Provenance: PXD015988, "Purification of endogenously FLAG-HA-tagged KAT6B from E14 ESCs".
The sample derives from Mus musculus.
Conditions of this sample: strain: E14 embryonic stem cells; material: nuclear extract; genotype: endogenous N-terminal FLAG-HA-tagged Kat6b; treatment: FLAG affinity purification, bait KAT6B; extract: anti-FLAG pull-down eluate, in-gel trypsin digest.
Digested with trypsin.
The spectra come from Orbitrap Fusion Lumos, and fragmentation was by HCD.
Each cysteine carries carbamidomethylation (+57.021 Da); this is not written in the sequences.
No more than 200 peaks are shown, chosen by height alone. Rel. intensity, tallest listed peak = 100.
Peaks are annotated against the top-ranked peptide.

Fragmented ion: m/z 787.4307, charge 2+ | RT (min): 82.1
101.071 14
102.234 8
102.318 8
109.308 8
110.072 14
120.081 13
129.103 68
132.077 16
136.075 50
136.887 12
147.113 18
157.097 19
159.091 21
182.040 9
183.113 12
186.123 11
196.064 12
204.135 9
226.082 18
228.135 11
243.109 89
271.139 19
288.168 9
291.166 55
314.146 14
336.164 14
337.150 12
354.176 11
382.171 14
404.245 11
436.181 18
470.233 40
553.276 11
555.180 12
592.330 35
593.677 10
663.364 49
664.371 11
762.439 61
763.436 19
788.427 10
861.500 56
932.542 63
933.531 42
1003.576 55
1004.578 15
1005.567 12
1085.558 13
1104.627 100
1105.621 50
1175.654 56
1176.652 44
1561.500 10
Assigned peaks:
y1 147.113
y2 204.135
y3 291.166
y4 404.245
y6 592.330
y7 663.364
y8 762.439
y9 861.500
y10 932.542
y11 1003.576
y12 1104.627
y13 1175.654
b2 157.097
b3 271.139
b5 470.233
y2-H2O 186.123
b4-NH3 382.171
b6-H2O 553.276
a2 129.103
NQ internal 243.109
NQA internal 314.146
Q immonium 101.071
y7+i 664.371
y8+i 763.436
y11+i 1004.578
y12+i 1105.621
y13+i 1176.652
Sequence: GVNQATAAVVASTISGK
P(correct): 99%
Chemical formula: C66H116N20O24; Theoretical neutral mass: 1572.8471 Da; Matched intensity: 72%; Cleavages seen: 14 of 16; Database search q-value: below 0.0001; Taxon: Mus musculus; Neutral mass: 1572.847 Da; Residues whose order the peaks leave open: G1-V2, S12-T13